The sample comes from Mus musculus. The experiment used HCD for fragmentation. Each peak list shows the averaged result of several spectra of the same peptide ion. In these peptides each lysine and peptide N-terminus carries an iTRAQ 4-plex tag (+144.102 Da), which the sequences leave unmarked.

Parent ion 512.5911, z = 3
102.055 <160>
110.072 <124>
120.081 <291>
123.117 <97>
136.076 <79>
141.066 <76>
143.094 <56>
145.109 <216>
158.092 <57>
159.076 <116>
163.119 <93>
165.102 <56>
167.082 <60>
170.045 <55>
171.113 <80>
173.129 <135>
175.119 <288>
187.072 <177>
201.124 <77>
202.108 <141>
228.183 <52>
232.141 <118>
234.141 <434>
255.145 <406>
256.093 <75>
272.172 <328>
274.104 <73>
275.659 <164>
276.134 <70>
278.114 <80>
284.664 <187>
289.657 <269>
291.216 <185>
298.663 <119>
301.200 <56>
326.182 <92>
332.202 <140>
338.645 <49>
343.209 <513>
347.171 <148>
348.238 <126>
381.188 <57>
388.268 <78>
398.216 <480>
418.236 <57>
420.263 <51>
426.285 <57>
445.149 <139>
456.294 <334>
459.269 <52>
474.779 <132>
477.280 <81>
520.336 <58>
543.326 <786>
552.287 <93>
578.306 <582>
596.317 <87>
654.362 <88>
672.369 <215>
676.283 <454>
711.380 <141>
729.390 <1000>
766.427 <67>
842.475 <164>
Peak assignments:
  175.119 y1 +R
  272.172 y2 +P
  343.209 y3 +A
  456.294 y4 +L
  543.326 y5 +S
  672.369 y6 +E
  729.390 y7 +G
  842.475 y8 +L
  232.141 b1 +S
  158.092 y1-NH3
  255.145 y2-NH3
  326.182 y3-NH3
  654.362 y6-H2O
  711.380 y7-H2O
  398.216 b3-H3PO4
  596.317 b5-H3PO4
  676.283 b5-H2O
  766.427 b7-H3PO4
  301.200 a2
  159.076 int(GE-CO)
  171.113 int(LG)
  173.129 int(SL-CO)
  187.072 int(GE)
  201.124 int(SL)
  256.093 int(GES-H2O)
  274.104 int(GES)
  102.055 imm(E)
  145.109 intact tag
Assignment: SPS[Phospho]PTLGESLAPR
Chance of being right: 98%
Also possible: none found
Modified residues: phosphorylation on S3
Theoretical neutral mass: 1534.7514 Da
Explained intensity: 60%
Backbone bonds with an ion: 9 of 12